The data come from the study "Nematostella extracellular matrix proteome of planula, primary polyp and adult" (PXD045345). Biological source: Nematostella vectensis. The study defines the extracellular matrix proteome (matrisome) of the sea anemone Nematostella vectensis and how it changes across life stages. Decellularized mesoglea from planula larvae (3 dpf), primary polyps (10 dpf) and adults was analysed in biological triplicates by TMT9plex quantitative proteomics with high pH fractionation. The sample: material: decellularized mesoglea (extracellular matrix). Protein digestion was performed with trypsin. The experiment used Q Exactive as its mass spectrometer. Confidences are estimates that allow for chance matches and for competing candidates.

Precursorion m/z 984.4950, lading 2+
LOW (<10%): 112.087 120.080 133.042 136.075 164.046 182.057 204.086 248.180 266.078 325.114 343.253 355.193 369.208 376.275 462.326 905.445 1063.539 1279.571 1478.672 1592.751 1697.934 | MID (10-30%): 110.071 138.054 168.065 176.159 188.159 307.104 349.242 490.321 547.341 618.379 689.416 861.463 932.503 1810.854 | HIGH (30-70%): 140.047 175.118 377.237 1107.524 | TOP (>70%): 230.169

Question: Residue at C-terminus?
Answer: Residue: arginine (R).

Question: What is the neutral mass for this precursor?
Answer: The value is 1966.975 Da, the product of (m/z − 1.00728) and 2.

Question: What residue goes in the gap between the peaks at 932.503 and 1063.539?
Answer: The separation is 131.036, consistent with methionine (M) at residue mass 131.040.

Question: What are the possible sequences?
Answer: [+229.1629]-FLGAAGN[+0.9840]AMPTSC[+57.0215]VSVR
Confidence in the match: confident
Could also be: nothing close

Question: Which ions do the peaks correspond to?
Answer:
immonium R-NH3: 112.09
immonium F: 120.08
immonium C(cam): 133.04
y1: 175.12
intact tag: 230.17
a1: 349.24
b1: 377.24
a2: 462.33
b2: 490.32
b3: 547.34
b4: 618.38
b5: 689.42
b7: 861.46
y8: 905.45
b8: 932.50
b9: 1063.54
y10: 1107.52
y12: 1279.57
y15: 1478.67